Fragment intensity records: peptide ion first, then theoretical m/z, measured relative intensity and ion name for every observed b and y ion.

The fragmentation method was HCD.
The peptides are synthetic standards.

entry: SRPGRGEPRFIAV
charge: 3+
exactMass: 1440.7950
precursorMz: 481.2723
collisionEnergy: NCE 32
mass_to_charge: [118.086, 189.123, 244.140, 277.662, 306.172, 351.719, 370.694, 398.215, 522.801, 551.312, 570.805, 599.838, 611.337, 627.347, 662.865, 702.430, 831.472, 888.494, 993.534]
int: [25.9, 22.6, 14.7, 18.3, 3.6, 1.1, 63.0, 1.4, 0.6, 3.5, 1.1, 100.0, 0.8, 1.6, 2.6, 25.6, 0.9, 5.2, 0.5]
label: ["y1", "y2", "b2", "b5^2+", "b6^2+", "y6^2+", "b7^2+", "b4", "y9^2+", "y10^2+", "b10^2+", "y11^2+", "b6", "b11^2+", "b12^2+", "y6", "y7", "y8", "b9"]

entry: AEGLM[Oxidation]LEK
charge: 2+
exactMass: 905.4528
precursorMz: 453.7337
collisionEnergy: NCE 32
mass_to_charge: [147.113, 201.087, 258.108, 276.155, 325.183, 353.694, 389.239, 418.215, 536.275, 649.359, 706.380, 835.423]
int: [16.4, 51.9, 10.5, 15.0, 6.4, 0.8, 22.6, 1.3, 25.7, 7.4, 100.0, 12.4]
label: ["y1", "b2", "b3", "y2", "y5^2+", "y6^2+", "y3", "y7^2+", "y4", "y5", "y6", "y7"]

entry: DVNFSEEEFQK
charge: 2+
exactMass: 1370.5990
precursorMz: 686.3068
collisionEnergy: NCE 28
mass_to_charge: [147.113, 215.103, 275.171, 329.146, 422.240, 448.703, 476.214, 522.238, 551.282, 563.246, 579.259, 628.793, 680.325, 692.289, 809.368, 821.331, 896.400, 950.374, 1043.468, 1097.442, 1157.511]
int: [12.0, 56.8, 11.1, 67.1, 18.3, 0.7, 14.0, 3.8, 14.1, 2.4, 6.8, 0.6, 19.3, 0.9, 26.9, 1.1, 100.0, 1.4, 38.8, 0.6, 40.6]
label: ["y1", "b2", "y2", "b3", "y3", "y7^2+", "b4", "y8^2+", "y4", "b5", "y9^2+", "y10^2+", "y5", "b6", "y6", "b7", "y7", "b8", "y8", "b9", "y9"]

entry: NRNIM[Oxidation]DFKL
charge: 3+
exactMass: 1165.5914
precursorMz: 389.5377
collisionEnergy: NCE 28
mass_to_charge: [132.102, 193.101, 249.643, 260.197, 271.151, 323.160, 335.167, 385.194, 391.709, 407.265, 498.278, 522.292, 669.328, 760.341, 907.409]
int: [23.1, 1.3, 2.4, 29.5, 15.0, 2.2, 1.7, 100.0, 2.5, 17.9, 63.9, 26.4, 20.2, 5.4, 2.2]
label: ["y1", "b3^2+", "b4^2+", "y2", "b2", "b5^2+", "y5^2+", "b3", "y6^2+", "y3", "b4", "y4", "y5", "b6", "b7"]

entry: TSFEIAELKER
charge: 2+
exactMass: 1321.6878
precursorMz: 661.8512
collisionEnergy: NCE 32
mass_to_charge: [175.119, 189.087, 304.162, 336.155, 337.695, 373.214, 429.756, 432.257, 465.198, 494.277, 545.341, 567.811, 578.282, 611.327, 649.319, 674.383, 745.420, 778.362, 858.504, 891.446, 987.547, 1134.615, 1148.583, 1221.647]
int: [16.2, 22.6, 9.8, 11.6, 0.4, 3.7, 13.2, 13.2, 33.8, 9.6, 23.2, 39.1, 4.1, 15.7, 1.5, 32.1, 100.0, 1.2, 59.0, 0.4, 35.2, 17.7, 0.9, 2.3]
label: ["y1", "b2", "y2", "b3", "y5^2+", "y6^2+", "y7^2+", "y3", "b4", "y8^2+", "y4", "y9^2+", "b5", "y10^2+", "b6", "y5", "y6", "b7", "y7", "b8", "y8", "y9", "b10", "y10"]

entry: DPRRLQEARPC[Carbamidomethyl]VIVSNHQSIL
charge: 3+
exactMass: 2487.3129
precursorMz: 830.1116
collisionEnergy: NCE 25
mass_to_charge: [448.241, 460.277, 561.810, 597.336, 711.378, 797.430, 798.410, 845.962, 895.474, 946.500, 1015.029]
int: [21.1, 38.9, 30.1, 28.4, 52.3, 37.5, 33.8, 32.7, 27.6, 71.0, 100.0]
label: ["b7^2+", "y4", "b9^2+", "y5", "y6", "y14^2+", "y7", "b14^2+", "b7", "b16^2+", "b17^2+"]

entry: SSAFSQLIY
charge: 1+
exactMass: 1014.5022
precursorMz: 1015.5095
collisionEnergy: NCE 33
mass_to_charge: [175.071, 182.081, 246.108, 295.165, 393.177, 408.249, 480.209, 536.308, 608.267, 721.352, 834.436]
int: [6.2, 3.6, 55.9, 10.6, 66.2, 3.8, 31.3, 3.7, 50.4, 100.0, 7.5]
label: ["b2", "y1", "b3", "y2", "b4", "y3", "b5", "y4", "b6", "b7", "b8"]

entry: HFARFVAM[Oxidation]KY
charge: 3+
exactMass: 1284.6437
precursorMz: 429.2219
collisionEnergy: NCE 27
mass_to_charge: [182.081, 256.640, 285.135, 310.176, 314.162, 330.174, 379.708, 415.227, 465.747, 488.745, 501.266, 512.273, 528.249, 552.792, 574.800, 627.317, 659.341, 758.410, 829.447, 976.482]
int: [100.0, 13.9, 41.9, 25.5, 2.3, 4.6, 23.3, 76.9, 7.7, 78.8, 25.7, 5.8, 8.8, 46.5, 71.8, 17.8, 3.0, 10.3, 28.0, 9.8]
label: ["y1", "b4^2+", "b2", "y2", "y5^2+", "b5^2+", "b6^2+", "b7^2+", "y7^2+", "b8^2+", "y8^2+", "b4", "y4", "b9^2+", "y9^2+", "y5", "b5", "b6", "b7", "b8"]

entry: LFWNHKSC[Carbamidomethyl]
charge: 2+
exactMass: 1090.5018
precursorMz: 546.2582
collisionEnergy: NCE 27
mass_to_charge: [179.048, 261.160, 266.081, 323.142, 394.175, 416.182, 447.239, 457.238, 489.716, 531.234, 561.282, 645.277, 698.341, 826.436, 831.357, 913.468, 978.425]
int: [29.0, 34.3, 20.4, 3.6, 20.4, 98.0, 5.2, 6.0, 92.7, 36.3, 3.2, 46.1, 7.9, 11.5, 100.0, 8.1, 16.2]
label: ["y1", "b2", "y2", "y5^2+", "y3", "y6^2+", "b3", "b7^2+", "y7^2+", "y4", "b4", "y5", "b5", "b6", "y6", "b7", "y7"]

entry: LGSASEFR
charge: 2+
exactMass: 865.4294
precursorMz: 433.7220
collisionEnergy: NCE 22
mass_to_charge: [171.113, 175.119, 258.145, 269.635, 305.153, 322.187, 329.182, 348.669, 377.180, 416.214, 451.230, 538.262, 545.257, 609.299, 696.331, 753.353]
int: [39.6, 2.2, 13.5, 0.3, 1.0, 11.6, 4.6, 12.5, 1.2, 3.4, 8.9, 55.8, 1.0, 28.3, 76.9, 100.0]
label: ["b2", "y1", "b3", "y4^2+", "y5^2+", "y2", "b4", "y6^2+", "y7^2+", "b5", "y3", "y4", "b6", "y5", "y6", "y7"]

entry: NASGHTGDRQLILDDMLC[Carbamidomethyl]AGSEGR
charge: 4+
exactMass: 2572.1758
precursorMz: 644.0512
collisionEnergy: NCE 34
mass_to_charge: [175.119, 181.095, 186.087, 232.140, 273.119, 361.183, 368.656, 448.215, 467.200, 505.237, 512.731, 568.247, 569.273, 576.274, 625.815, 682.357, 736.304, 739.871, 797.384, 849.388, 862.905, 896.397, 919.447]
int: [14.7, 4.5, 5.1, 11.7, 2.8, 5.1, 7.5, 10.9, 3.0, 55.7, 3.4, 3.8, 17.6, 45.0, 19.3, 10.3, 57.3, 9.1, 100.0, 10.7, 18.8, 3.8, 4.1]
label: ["y1", "y3^2+", "b2", "y2", "b3", "y3", "y7^2+", "y4", "b5", "y5", "b10^2+", "b6", "b11^2+", "y6", "b12^2+", "b13^2+", "y7", "b14^2+", "b15^2+", "y8", "b16^2+", "b9", "b17^2+"]

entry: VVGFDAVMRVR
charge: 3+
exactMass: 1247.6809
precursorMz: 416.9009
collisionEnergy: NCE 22
mass_to_charge: [175.119, 199.144, 256.166, 274.187, 366.221, 423.734, 497.269, 525.779, 575.313]
int: [1.5, 8.0, 0.5, 0.2, 4.0, 1.8, 2.0, 100.0, 20.3]
label: ["y1", "b2", "b3", "y2", "y6^2+", "y7^2+", "y8^2+", "y9^2+", "y10^2+"]